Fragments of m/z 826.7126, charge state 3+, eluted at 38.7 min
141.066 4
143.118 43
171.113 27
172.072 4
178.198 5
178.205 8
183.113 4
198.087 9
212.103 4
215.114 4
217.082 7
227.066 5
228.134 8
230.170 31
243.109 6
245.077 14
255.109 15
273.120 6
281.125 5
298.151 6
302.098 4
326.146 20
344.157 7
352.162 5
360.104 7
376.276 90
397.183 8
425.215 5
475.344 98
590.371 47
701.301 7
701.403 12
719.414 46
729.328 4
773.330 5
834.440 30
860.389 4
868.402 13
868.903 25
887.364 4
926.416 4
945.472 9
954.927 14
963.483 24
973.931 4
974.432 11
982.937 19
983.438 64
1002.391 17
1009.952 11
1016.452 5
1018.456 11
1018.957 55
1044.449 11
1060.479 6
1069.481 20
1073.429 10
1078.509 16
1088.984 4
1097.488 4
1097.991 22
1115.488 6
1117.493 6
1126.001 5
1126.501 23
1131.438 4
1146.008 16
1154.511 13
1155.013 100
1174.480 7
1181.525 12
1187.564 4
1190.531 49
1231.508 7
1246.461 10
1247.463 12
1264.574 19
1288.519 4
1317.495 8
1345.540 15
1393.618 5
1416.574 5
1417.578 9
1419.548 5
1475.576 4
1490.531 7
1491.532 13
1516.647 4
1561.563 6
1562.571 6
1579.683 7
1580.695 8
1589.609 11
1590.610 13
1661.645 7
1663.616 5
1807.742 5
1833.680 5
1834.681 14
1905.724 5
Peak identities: 376.276 is y1 | 475.344 is y2 | 590.371 is y3 | 719.414 is y4 | 834.440 is y5 | 963.483 is y6 | 1078.509 is y7 | 1264.574 is y9 | 1393.618 is y10 | 1579.683 is y11 | 868.402 is y12^2 | 982.937 is y15^2 | 1018.456 is y16^2 | 1097.488 is y18^2 | 1126.001 is y19^2 | 1154.511 is y20^2 | 171.113 is b2 | 228.134 is b3 | 1002.391 is b20^2 | 701.403 is y4-H2O | 945.472 is y6-H2O | 1190.531 is y8-NH3 | 973.931 is y15-H2O^2 | 974.432 is y15-NH3^2 | 1088.984 is y18-NH3^2 | 1117.493 is y19-NH3^2 | 1146.008 is y20-NH3^2 | 1181.525 is y21-NH3^2 | 425.215 is b6-H2O | 143.118 is a2 | 172.072 is internal GGG | 217.082 is internal ED-CO | 227.066 is internal ED-H2O | 243.109 is internal AGGG | 245.077 is internal ED | 273.120 is internal GGGT | 302.098 is internal GED | 360.104 is internal DED | 230.170 is intact tag | 868.903 is y12^2 M+1 | 1580.695 is y11 M+1
Match: VAGGGTAGGDRWEGEDEDEDVK[TMT6plex] - 99%
Mods: a TMT 6/10/11-plex tag on K22; Elemental formula: C99[13C]4H157N28[15N]O42; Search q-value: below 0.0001; Observed mass: 2477.116 Da; Residues whose order the peaks leave open: V1-A2, G5-T6, G8-D10, G14-E15

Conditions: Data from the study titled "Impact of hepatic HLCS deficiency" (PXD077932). The sample is from Mus musculus. The sample: run type: fraction series; material: liver; genotype: Hlcs floxed; time: 24 h fasted; tmt mix: eGFP-injected control and iCre-injected Hlcs liver knockout; fraction: 24. Peptides were produced with trypsin as the protease. How were the spectra acquired? On Orbitrap Fusion Lumos, using HCD.